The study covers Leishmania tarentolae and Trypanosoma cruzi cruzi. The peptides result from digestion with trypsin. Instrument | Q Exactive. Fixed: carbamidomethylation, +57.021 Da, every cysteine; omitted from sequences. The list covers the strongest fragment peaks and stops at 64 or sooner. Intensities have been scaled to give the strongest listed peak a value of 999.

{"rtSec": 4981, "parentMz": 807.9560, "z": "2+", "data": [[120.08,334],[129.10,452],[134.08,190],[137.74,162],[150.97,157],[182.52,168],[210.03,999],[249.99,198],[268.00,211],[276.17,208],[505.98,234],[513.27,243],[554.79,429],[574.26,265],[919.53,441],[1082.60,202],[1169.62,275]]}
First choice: GLFKSYPPLVHASAK
Est. probability: 90%
Also possible: nothing close
Elemental formula: C77H119N19O19
Theoretical neutral mass: 1613.8930 Da
Precursor error: +2.8 ppm
Share of listed intensity explained: 38%
Cleavages seen: 4 of 14
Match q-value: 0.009
Assigned peaks:
  513.27 y5+
  919.53 y9+
  1082.60 y10+
  1169.62 y11+
  129.10 y1-H2O+
  120.08 Imm-F